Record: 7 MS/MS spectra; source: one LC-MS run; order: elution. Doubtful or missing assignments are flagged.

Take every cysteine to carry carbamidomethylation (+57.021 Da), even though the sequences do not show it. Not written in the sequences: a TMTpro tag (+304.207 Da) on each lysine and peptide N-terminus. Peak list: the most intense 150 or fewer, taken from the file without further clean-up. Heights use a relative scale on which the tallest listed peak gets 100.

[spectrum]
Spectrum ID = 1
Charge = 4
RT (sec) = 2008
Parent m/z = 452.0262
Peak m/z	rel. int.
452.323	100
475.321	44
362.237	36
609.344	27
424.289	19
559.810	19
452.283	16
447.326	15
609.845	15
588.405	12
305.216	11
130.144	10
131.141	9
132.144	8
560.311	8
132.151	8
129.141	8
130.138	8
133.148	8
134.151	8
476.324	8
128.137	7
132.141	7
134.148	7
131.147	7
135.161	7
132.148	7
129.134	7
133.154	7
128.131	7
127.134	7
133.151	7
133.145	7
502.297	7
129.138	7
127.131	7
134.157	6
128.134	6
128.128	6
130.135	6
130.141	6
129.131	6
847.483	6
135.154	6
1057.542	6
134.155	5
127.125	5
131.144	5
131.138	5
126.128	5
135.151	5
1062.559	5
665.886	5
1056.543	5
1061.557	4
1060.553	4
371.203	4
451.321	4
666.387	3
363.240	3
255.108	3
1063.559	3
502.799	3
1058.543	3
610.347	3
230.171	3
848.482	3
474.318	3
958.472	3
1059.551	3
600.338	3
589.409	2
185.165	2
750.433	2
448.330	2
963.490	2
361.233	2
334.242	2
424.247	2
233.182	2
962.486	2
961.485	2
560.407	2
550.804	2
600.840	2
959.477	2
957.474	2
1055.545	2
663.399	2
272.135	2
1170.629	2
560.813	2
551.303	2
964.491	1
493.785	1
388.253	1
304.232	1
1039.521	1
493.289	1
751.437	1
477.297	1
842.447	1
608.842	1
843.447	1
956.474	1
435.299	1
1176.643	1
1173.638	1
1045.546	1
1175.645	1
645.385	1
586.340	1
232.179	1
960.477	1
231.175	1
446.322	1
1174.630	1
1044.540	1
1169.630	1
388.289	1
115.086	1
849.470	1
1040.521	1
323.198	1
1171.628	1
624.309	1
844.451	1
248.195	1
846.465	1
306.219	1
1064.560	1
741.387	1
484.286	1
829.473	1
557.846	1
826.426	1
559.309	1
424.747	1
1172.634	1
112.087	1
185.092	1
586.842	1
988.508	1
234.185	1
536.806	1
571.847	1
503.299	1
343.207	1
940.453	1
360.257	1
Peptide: GLLVDRPSET(-h2o)K
Match confidence: 0.75
Other possibilities: GLLVDRPSE(-h2o)TK - 0.15
Same sequence; the site is what is uncertain.
Organism: Homo sapiens
Peak identities (top candidate):
112.087  immonium R-NH3
126.128  reporter ion
127.125  reporter ion
127.131  reporter ion
127.134  reporter ion
128.128  reporter ion
128.131  reporter ion
128.134  reporter ion
128.137  reporter ion
129.131  reporter ion
129.134  reporter ion
129.138  reporter ion
129.141  reporter ion
130.135  reporter ion
130.138  reporter ion
130.141  reporter ion
130.144  reporter ion
131.138  reporter ion
131.141  reporter ion
131.144  reporter ion
131.147  reporter ion
132.141  reporter ion
132.144  reporter ion
132.148  reporter ion
132.151  reporter ion
133.145  reporter ion
133.148  reporter ion
133.151  reporter ion
133.154  reporter ion
134.148  reporter ion
134.151  reporter ion
134.155  reporter ion
134.157  reporter ion
135.151  reporter ion
135.154  reporter ion
135.161  reporter ion
185.092  internal-PS
272.135  internal-DR
305.216  whole tag
306.219  whole tag isotope
323.198  y3-H2O++
334.242  a1
362.237  b1
363.240  b1 isotope
371.203  internal-VDR
424.247  y5++
424.747  y5++ isotope
447.326  a2
448.330  a2 isotope
475.321  b2
476.324  b2 isotope
484.286  internal-LVDR
493.289  y6-H2O++
493.785  y6-NH3++
502.297  y6++
502.799  y6++ isotope
503.299  y6++ 2nd isotope
550.804  y7-H2O++
551.303  y7-H2O++ isotope
559.810  y7++
560.311  y7++ isotope
560.407  a3
560.813  y7++ 2nd isotope
571.847  b8++
588.405  b3
589.409  b3 isotope
600.338  y8-H2O++
600.840  y8-H2O++ isotope
609.344  y8++
609.845  y8++ isotope
610.347  y8++ 2nd isotope
645.385  y3-H2O
663.399  y3
665.886  y9++
666.387  y9++ isotope
750.433  y4
751.437  y4 isotope
829.473  y5-H2O
847.483  y5
848.482  y5 isotope

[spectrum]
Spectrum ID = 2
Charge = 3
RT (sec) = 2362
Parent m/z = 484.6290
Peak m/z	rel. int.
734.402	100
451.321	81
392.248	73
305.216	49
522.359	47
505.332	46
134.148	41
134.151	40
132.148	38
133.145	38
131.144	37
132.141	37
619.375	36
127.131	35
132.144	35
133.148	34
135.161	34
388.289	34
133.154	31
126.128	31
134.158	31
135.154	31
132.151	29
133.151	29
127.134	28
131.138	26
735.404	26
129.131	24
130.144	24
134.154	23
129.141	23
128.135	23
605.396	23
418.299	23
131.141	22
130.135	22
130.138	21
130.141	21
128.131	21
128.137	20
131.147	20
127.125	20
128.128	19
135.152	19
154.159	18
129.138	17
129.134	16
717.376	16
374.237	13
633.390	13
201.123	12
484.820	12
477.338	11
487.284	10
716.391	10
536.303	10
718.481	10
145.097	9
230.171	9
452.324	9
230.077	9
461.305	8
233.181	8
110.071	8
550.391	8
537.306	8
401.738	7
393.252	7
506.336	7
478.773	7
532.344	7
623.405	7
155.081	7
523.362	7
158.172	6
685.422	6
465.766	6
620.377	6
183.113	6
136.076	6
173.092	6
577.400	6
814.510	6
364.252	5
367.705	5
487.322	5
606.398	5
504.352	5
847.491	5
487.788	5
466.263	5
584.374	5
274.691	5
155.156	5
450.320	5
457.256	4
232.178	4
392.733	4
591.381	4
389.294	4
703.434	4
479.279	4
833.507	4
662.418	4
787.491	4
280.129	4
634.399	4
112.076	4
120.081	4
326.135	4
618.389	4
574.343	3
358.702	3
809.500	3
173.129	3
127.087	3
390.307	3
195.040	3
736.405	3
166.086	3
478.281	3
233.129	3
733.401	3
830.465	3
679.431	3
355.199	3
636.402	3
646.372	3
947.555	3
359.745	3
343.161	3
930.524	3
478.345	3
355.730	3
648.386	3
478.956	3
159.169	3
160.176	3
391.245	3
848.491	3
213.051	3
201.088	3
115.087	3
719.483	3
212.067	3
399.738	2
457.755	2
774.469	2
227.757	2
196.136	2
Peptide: SLNDIT(-h2o)AK
Match confidence: 0.90
Mass error: +0.8 ppm; Organism: Homo sapiens
Peak identities:
126.128  reporter ion
127.087  internal-T(-h2o)A-CO
127.125  reporter ion
127.131  reporter ion
127.134  reporter ion
128.128  reporter ion
128.131  reporter ion
128.135  reporter ion
128.137  reporter ion
129.131  reporter ion
129.134  reporter ion
129.138  reporter ion
129.141  reporter ion
130.135  reporter ion
130.138  reporter ion
130.141  reporter ion
130.144  reporter ion
131.138  reporter ion
131.141  reporter ion
131.144  reporter ion
131.147  reporter ion
132.141  reporter ion
132.144  reporter ion
132.148  reporter ion
132.151  reporter ion
133.145  reporter ion
133.148  reporter ion
133.151  reporter ion
133.154  reporter ion
134.148  reporter ion
134.151  reporter ion
134.154  reporter ion
134.158  reporter ion
135.152  reporter ion
135.154  reporter ion
135.161  reporter ion
155.081  internal-T(-h2o)A
230.077  internal-ND
305.216  whole tag
343.161  internal-LND
359.745  y4++
364.252  a1
392.248  b1
393.252  b1 isotope
451.321  y1
452.324  y1 isotope
465.766  y6-NH3++
466.263  y6-NH3++ isotope
477.338  a2
478.345  a2 isotope
478.956  precursor-NH3+++
487.322  b2-H2O
504.352  y2-H2O
505.332  b2
506.336  b2 isotope
522.359  y2
523.362  y2 isotope
591.381  a3
605.396  y3
606.398  y3 isotope
619.375  b3
620.377  b3 isotope
716.391  b4-H2O
717.376  b4-NH3
718.481  y4
719.483  y4 isotope
734.402  b4
735.404  b4 isotope
736.405  b4 2nd isotope
830.465  b5-NH3
833.507  y5
847.491  b5
848.491  b5 isotope
930.524  b6
947.555  y6

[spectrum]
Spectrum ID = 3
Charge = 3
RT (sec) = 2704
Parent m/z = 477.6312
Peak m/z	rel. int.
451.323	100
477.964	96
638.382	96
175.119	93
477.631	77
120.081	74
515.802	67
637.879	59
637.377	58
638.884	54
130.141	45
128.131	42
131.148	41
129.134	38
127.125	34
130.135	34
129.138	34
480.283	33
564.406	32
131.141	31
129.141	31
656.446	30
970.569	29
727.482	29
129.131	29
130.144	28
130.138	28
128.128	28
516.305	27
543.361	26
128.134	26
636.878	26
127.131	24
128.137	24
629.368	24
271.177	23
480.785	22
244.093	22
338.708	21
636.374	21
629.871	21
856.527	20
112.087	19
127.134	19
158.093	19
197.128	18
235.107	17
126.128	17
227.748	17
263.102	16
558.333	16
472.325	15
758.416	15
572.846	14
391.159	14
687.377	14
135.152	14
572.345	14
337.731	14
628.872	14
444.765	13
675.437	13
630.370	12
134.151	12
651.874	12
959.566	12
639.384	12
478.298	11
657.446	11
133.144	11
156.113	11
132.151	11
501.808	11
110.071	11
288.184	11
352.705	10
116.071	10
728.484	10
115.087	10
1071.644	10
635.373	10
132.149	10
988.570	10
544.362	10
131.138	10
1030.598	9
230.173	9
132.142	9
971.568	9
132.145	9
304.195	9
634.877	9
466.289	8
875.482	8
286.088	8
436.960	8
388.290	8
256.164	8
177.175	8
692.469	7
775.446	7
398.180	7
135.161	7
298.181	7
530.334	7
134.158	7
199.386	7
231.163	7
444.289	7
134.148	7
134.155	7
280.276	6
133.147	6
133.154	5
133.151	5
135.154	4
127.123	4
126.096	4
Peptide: RNEALAALLR
Match confidence: 0.99
Mass error: +1.9 ppm; Organism: Homo sapiens; Peptide ends: one end was not made by the enzyme
Peak identities:
112.087  immonium R-NH3
126.128  reporter ion
127.123  reporter ion
127.125  reporter ion
127.131  reporter ion
127.134  reporter ion
128.128  reporter ion
128.131  reporter ion
128.134  reporter ion
128.137  reporter ion
129.131  reporter ion
129.134  reporter ion
129.138  reporter ion
129.141  reporter ion
130.135  reporter ion
130.138  reporter ion
130.141  reporter ion
130.144  reporter ion
131.138  reporter ion
131.141  reporter ion
131.148  reporter ion
132.142  reporter ion
132.145  reporter ion
132.149  reporter ion
132.151  reporter ion
133.144  reporter ion
133.147  reporter ion
133.151  reporter ion
133.154  reporter ion
134.148  reporter ion
134.151  reporter ion
134.155  reporter ion
134.158  reporter ion
135.152  reporter ion
135.154  reporter ion
135.161  reporter ion
158.093  y1-NH3
175.119  y1
231.163  b1++
256.164  internal-ALA
271.177  y2-NH3
288.184  b2++
352.705  b3++
444.765  b5++
472.325  y4
477.631  precursor+++
477.964  precursor+++ isotope
478.298  precursor+++ 2nd isotope
480.283  b6++
480.785  b6++ isotope
515.802  b7++
516.305  b7++ isotope
543.361  y5
544.362  y5 isotope
558.333  b2-NH3
572.345  b8++
572.846  b8++ isotope
656.446  y6
657.446  y6 isotope
687.377  b3-NH3
727.482  y7
728.484  y7 isotope
758.416  b4-NH3
775.446  b4
856.527  y8
959.566  b6
970.569  y9
971.568  y9 isotope
1030.598  b7

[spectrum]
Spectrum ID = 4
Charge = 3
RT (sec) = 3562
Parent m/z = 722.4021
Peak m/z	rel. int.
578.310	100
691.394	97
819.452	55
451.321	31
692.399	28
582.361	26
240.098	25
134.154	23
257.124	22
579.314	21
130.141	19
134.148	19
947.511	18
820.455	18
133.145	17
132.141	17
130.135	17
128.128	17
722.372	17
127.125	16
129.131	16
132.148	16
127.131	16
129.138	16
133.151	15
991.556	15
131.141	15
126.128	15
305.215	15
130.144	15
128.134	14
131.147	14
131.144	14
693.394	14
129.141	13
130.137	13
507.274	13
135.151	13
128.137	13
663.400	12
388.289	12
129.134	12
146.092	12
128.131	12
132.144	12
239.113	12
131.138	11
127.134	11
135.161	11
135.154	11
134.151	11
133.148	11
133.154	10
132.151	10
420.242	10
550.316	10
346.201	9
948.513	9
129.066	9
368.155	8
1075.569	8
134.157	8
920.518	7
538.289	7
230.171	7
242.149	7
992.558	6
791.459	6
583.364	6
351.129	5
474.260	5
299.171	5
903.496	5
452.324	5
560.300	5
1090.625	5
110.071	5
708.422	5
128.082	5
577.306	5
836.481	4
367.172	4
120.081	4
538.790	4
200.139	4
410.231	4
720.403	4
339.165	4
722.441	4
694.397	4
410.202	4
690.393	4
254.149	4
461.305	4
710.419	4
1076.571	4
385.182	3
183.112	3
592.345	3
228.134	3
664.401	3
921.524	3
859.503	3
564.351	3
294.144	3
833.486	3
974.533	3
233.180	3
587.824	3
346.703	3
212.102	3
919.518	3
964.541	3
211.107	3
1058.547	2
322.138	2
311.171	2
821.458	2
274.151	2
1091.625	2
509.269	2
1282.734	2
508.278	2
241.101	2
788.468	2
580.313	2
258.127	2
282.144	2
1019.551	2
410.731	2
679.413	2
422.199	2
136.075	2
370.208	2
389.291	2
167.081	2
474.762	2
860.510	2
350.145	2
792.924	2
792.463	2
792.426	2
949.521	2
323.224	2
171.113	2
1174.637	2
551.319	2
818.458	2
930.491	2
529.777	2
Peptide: DSAIQQQVAN(-nh3)LQMK
Match confidence: 0.65
Other possibilities: none of these - 0.35
Peak identities:
126.128  reporter ion
127.125  reporter ion
127.131  reporter ion
127.134  reporter ion
128.128  reporter ion
128.131  reporter ion
128.134  reporter ion
128.137  reporter ion
129.131  reporter ion
129.134  reporter ion
129.138  reporter ion
129.141  reporter ion
130.135  reporter ion
130.137  reporter ion
130.141  reporter ion
130.144  reporter ion
131.138  reporter ion
131.141  reporter ion
131.144  reporter ion
131.147  reporter ion
132.141  reporter ion
132.144  reporter ion
132.148  reporter ion
132.151  reporter ion
133.145  reporter ion
133.148  reporter ion
133.151  reporter ion
133.154  reporter ion
134.148  reporter ion
134.151  reporter ion
134.154  reporter ion
134.157  reporter ion
135.151  reporter ion
135.154  reporter ion
135.161  reporter ion
171.113  internal-VA
183.112  internal-N(-nh3)L-CO
200.139  internal-QV-CO
211.107  internal-N(-nh3)L
228.134  internal-QV
242.149  internal-IQ
257.124  internal-QQ
258.127  internal-QQ isotope
282.144  internal-AN(-nh3)L
299.171  internal-QVA
305.215  whole tag
339.165  internal-N(-nh3)LQ
370.208  internal-IQQ
385.182  internal-QQQ
410.202  internal-AN(-nh3)LQ
420.242  b1
451.321  y1
452.324  y1 isotope
507.274  b2
508.278  b2 isotope
550.316  a3
551.319  a3 isotope
560.300  b3-H2O
564.351  y2-H2O
578.310  b3
579.314  b3 isotope
580.313  b3 2nd isotope
582.361  y2
583.364  y2 isotope
663.400  a4
664.401  a4 isotope
691.394  b4
692.399  b4 isotope
710.419  y3
791.459  a5
792.463  a5 isotope
819.452  b5
820.455  b5 isotope
821.458  b5 2nd isotope
903.496  y5-NH3
919.518  a6
920.518  y5
921.524  y5 isotope
930.491  b6-NH3
947.511  b6
948.513  b6 isotope
949.521  b6 2nd isotope
974.533  y6-NH3
991.556  y6
992.558  y6 isotope
1058.547  b7-NH3
1075.569  b7
1076.571  b7 isotope
1090.625  y7
1091.625  y7 isotope
1174.637  b8

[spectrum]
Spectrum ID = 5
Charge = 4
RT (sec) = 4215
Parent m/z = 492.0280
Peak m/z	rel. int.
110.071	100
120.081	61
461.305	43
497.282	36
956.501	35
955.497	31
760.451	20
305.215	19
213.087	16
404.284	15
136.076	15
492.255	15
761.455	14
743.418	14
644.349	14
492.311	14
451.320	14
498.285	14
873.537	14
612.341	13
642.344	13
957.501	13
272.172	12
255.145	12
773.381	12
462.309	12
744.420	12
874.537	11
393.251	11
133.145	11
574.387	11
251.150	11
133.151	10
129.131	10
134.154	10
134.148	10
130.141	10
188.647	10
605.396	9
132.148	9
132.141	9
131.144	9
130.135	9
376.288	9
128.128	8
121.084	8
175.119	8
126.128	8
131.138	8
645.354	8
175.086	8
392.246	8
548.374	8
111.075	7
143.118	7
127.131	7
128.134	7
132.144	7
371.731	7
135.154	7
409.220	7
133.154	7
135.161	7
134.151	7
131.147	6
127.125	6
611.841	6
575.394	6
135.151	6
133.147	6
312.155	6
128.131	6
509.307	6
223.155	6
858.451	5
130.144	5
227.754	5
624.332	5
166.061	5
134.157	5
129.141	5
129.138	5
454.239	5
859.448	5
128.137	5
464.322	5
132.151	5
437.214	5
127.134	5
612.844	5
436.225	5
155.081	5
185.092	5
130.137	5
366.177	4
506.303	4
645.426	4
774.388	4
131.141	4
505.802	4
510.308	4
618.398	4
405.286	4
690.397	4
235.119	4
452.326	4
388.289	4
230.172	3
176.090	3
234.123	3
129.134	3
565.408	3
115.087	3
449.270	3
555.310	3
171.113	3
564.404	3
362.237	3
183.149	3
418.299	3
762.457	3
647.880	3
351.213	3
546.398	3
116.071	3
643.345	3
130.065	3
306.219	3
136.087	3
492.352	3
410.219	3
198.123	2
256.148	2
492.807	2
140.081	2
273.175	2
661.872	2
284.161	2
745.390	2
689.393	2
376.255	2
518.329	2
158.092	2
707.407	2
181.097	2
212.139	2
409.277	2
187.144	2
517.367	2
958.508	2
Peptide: VGLADLHPDVFAT(-h2o)APR
Match confidence: 0.85
Other possibilities: none of these - 0.15
Mass error: +1.2 ppm; Organism: Homo sapiens
Peak identities:
110.071  immonium H
111.075  immonium H isotope
120.081  immonium F
121.084  immonium F isotope
126.128  reporter ion
127.125  reporter ion
127.131  reporter ion
127.134  reporter ion
128.128  reporter ion
128.131  reporter ion
128.134  reporter ion
128.137  reporter ion
129.131  reporter ion
129.134  reporter ion
129.138  reporter ion
129.141  reporter ion
130.135  reporter ion
130.137  reporter ion
130.141  reporter ion
130.144  reporter ion
131.138  reporter ion
131.141  reporter ion
131.144  reporter ion
131.147  reporter ion
132.141  reporter ion
132.144  reporter ion
132.148  reporter ion
132.151  reporter ion
133.145  reporter ion
133.147  reporter ion
133.151  reporter ion
133.154  reporter ion
134.148  reporter ion
134.151  reporter ion
134.154  reporter ion
134.157  reporter ion
135.151  reporter ion
135.154  reporter ion
135.161  reporter ion
143.118  internal-GL-CO
155.081  internal-AT(-h2o)
158.092  y1-NH3
171.113  internal-GL
175.119  y1
185.092  internal-PD-CO
213.087  internal-PD
223.155  internal-LH-CO
235.119  internal-HP
251.150  internal-LH
255.145  y2-NH3
256.148  y2-NH3 isotope
272.172  y2
273.175  y2 isotope
305.215  whole tag
306.219  whole tag isotope
312.155  internal-PDV
366.177  internal-DLH
376.288  a1
404.284  b1
405.286  b1 isotope
409.220  y4-NH3
437.214  internal-ADLH
461.305  b2
462.309  b2 isotope
497.282  y5
498.285  y5 isotope
505.802  b7++
506.303  b7++ isotope
546.398  a3
574.387  b3
575.394  b3 isotope
611.841  b9++
644.349  y6
645.354  y6 isotope
645.426  b4
743.418  y7
744.420  y7 isotope
760.451  b5
761.455  b5 isotope
762.457  b5 2nd isotope
858.451  y8
859.448  y8 isotope
873.537  b6
874.537  b6 isotope
955.497  y9
956.501  y9 isotope
957.501  y9 2nd isotope
958.508  y9 3rd isotope

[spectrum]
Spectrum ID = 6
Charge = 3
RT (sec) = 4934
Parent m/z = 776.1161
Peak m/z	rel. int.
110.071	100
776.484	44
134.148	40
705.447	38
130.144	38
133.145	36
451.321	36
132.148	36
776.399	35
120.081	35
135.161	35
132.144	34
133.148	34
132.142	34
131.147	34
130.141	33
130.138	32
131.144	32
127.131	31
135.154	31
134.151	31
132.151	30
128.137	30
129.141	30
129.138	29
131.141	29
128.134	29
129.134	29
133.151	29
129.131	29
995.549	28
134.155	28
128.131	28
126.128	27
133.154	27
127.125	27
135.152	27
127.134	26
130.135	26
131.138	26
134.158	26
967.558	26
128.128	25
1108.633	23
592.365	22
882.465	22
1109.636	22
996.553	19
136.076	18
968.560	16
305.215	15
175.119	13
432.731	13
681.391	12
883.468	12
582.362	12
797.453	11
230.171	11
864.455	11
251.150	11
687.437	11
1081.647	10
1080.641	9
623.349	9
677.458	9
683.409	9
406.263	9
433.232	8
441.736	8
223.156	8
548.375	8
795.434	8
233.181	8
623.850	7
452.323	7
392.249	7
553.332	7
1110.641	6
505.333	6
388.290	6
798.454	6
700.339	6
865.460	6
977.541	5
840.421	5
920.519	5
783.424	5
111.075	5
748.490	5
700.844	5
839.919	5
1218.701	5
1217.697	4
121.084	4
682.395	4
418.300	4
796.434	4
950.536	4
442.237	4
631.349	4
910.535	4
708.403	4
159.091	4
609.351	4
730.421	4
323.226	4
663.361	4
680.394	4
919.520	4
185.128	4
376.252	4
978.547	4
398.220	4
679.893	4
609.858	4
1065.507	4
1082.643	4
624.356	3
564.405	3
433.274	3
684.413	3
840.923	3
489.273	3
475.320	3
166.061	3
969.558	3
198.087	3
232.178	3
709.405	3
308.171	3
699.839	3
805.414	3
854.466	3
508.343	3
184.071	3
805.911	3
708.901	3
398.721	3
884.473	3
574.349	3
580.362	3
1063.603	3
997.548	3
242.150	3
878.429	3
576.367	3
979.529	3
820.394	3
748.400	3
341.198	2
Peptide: TFQNSLIHLGLNTMK isolated at M+1
Match confidence: 0.99
Organism: Homo sapiens
Peak identities:
110.071  immonium H
111.075  immonium H isotope
120.081  immonium F
121.084  immonium F isotope
126.128  reporter ion
127.125  reporter ion
127.131  reporter ion
127.134  reporter ion
128.128  reporter ion
128.131  reporter ion
128.134  reporter ion
128.137  reporter ion
129.131  reporter ion
129.134  reporter ion
129.138  reporter ion
129.141  reporter ion
130.135  reporter ion
130.138  reporter ion
130.141  reporter ion
130.144  reporter ion
131.138  reporter ion
131.141  reporter ion
131.144  reporter ion
131.147  reporter ion
132.142  reporter ion
132.144  reporter ion
132.148  reporter ion
132.151  reporter ion
133.145  reporter ion
133.148  reporter ion
133.151  reporter ion
133.154  reporter ion
134.148  reporter ion
134.151  reporter ion
134.155  reporter ion
134.158  reporter ion
135.152  reporter ion
135.154  reporter ion
135.161  reporter ion
223.156  internal-IH-CO
251.150  internal-IH
305.215  whole tag
308.171  internal-HLG
406.263  b1
451.321  y1
452.323  y1 isotope
553.332  b2
582.362  y2
609.351  y8++
609.858  y8++ isotope
623.349  b8++
623.850  b8++ isotope
624.356  b8++ 2nd isotope
679.893  b9++
680.394  b9++ isotope
681.391  b3
682.395  b3 isotope
683.409  y3
684.413  y3 isotope
708.403  b10++
708.901  b10++ isotope
709.405  b10++ 2nd isotope
795.434  b4
796.434  b4 isotope
797.453  y4
798.454  y4 isotope
854.466  a5
864.455  b5-H2O
865.460  b5-H2O isotope
882.465  b5
883.468  b5 isotope
884.473  b5 2nd isotope
910.535  y5
950.536  y6-NH3
967.558  y6
968.560  y6 isotope
969.558  y6 2nd isotope
977.541  b6-H2O
978.547  b6-H2O isotope
995.549  b6
996.553  b6 isotope
997.548  b6 2nd isotope
1080.641  y7
1081.647  y7 isotope
1082.643  y7 2nd isotope
1108.633  b7
1109.636  b7 isotope
1110.641  b7 2nd isotope
1217.697  y8
1218.701  y8 isotope

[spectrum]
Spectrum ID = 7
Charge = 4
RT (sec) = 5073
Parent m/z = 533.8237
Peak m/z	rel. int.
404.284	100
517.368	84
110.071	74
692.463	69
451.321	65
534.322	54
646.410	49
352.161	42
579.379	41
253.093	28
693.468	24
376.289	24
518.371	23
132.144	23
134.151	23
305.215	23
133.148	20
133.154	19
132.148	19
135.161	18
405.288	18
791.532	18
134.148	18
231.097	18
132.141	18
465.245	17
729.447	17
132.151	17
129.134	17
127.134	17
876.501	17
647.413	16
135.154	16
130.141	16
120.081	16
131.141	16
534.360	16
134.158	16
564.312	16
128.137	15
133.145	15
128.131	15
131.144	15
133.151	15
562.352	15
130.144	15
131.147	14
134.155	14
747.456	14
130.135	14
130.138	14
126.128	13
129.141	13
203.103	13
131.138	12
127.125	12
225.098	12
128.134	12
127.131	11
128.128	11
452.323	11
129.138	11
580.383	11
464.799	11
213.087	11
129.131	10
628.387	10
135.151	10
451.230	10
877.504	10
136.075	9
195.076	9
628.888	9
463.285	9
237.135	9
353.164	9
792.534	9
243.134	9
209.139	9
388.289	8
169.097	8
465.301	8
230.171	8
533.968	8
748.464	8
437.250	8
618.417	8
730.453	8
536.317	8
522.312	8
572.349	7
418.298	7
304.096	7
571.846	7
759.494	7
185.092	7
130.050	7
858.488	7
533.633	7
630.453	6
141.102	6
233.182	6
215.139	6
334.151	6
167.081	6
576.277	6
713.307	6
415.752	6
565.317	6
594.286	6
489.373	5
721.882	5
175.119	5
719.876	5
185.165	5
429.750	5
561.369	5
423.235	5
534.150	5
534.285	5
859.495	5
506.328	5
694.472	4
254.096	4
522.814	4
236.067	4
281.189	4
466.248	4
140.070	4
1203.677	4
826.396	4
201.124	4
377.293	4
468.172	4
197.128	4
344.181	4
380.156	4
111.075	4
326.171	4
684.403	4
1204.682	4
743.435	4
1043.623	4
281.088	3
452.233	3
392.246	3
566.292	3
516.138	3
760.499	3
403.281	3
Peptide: VLETELVDHVLQK isolated at M+1
Match confidence: 0.99
Organism: Homo sapiens
Peak identities:
110.071  immonium H
111.075  immonium H isotope
126.128  reporter ion
127.125  reporter ion
127.131  reporter ion
127.134  reporter ion
128.128  reporter ion
128.131  reporter ion
128.134  reporter ion
128.137  reporter ion
129.131  reporter ion
129.134  reporter ion
129.138  reporter ion
129.141  reporter ion
130.135  reporter ion
130.138  reporter ion
130.141  reporter ion
130.144  reporter ion
131.138  reporter ion
131.141  reporter ion
131.144  reporter ion
131.147  reporter ion
132.141  reporter ion
132.144  reporter ion
132.148  reporter ion
132.151  reporter ion
133.145  reporter ion
133.148  reporter ion
133.151  reporter ion
133.154  reporter ion
134.148  reporter ion
134.151  reporter ion
134.155  reporter ion
134.158  reporter ion
135.151  reporter ion
135.154  reporter ion
135.161  reporter ion
203.103  internal-ET-CO
209.139  internal-HV-CO
213.087  internal-ET-H2O
215.139  internal-LE-CO
225.098  internal-DH-CO
231.097  internal-ET
237.135  internal-HV
243.134  internal-LE
253.093  internal-DH
254.096  internal-DH isotope
305.215  whole tag
326.171  internal-LET-H2O
344.181  internal-LET
352.161  internal-VDH
353.164  internal-VDH isotope
376.289  a1
377.293  a1 isotope
404.284  b1
405.288  b1 isotope
451.230  internal-VDHV
451.321  y1
452.233  internal-VDHV isotope
452.323  y1 isotope
464.799  y5++
465.245  internal-LVDH
465.301  y5++ isotope
466.248  internal-LVDH isotope
489.373  a2
517.368  b2
518.371  b2 isotope
522.312  y6++
522.814  y6++ isotope
561.369  y2-H2O
562.352  y2-NH3
571.846  y7++
572.349  y7++ isotope
579.379  y2
580.383  y2 isotope
618.417  a3
628.387  y8++
628.888  y8++ isotope
646.410  b3
647.413  b3 isotope
684.403  y9-NH3++
692.463  y3
693.468  y3 isotope
694.472  y3 2nd isotope
729.447  b4-H2O
730.453  b4-H2O isotope
743.435  y10++
747.456  b4
748.464  b4 isotope
791.532  y4
792.534  y4 isotope
858.488  b5-H2O
859.495  b5-H2O isotope
876.501  b5
877.504  b5 isotope
1043.623  y6
1203.677  b8
1204.682  b8 isotope

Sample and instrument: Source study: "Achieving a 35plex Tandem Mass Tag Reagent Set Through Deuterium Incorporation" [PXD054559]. The analysed material came from Homo sapiens. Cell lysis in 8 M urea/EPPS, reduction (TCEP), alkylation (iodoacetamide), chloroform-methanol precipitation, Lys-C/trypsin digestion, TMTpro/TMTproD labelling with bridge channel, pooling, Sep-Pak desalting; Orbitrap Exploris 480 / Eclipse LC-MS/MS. Sample details: material: cells. Proteolysis: trypsin. The technique used to fragment the peptides was HCD.